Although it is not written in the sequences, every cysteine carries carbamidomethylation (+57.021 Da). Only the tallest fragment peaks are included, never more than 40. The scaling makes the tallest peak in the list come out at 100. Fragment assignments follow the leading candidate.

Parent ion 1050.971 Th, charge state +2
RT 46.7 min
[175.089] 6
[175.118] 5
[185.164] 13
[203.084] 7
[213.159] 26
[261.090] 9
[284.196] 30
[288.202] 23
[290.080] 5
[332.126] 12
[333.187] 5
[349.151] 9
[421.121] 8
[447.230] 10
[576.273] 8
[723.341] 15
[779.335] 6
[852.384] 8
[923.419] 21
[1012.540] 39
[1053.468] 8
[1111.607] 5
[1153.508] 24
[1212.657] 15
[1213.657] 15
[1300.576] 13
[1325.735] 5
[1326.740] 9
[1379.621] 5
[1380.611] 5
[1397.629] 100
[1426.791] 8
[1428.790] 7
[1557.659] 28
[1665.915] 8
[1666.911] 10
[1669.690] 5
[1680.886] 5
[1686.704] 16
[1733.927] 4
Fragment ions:
- y1 +R, 175.118
- y3 +TG, 333.187
- y4 +N, 447.230
- y5 +E, 576.273
- y6 +F, 723.341
- y7 +E, 852.384
- y8 +A, 923.419
- y10 +TE, 1153.508
- y11 +F, 1300.576
- y12 +P, 1397.629
- y13 +C, 1557.659
- y13^2, 779.335
- y14 +E, 1686.704
- b2 +VL, 213.159
- b3 +A, 284.196
- y12-H2O, 1379.621
- y12-NH3, 1380.611
- y14-NH3, 1669.690
- a2, 185.164
- int(AM-CO), 175.089
- int(AM), 203.084
- int(ME), 261.090
- int(EC), 290.080
- int(AME), 332.126
- int(MEC), 421.121
Proposed sequence: VLAMECPFTEAEFENTGR
Confidence: 99%
Modified residues: only the fixed ones | Monoisotopic mass: 2099.9292 Da | Protein's organism: Prevotella intermedia | Observed mass: 2099.927 Da

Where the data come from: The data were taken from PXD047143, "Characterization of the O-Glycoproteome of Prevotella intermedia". Source organism: Prevotella intermedia ATCC 25611 = DSM 20706. Experimental condition: strain: ATCC 25611. The protein sample was treated with trypsin for digestion. The mass spectrometer used for acquisition was Orbitrap Fusion Lumos.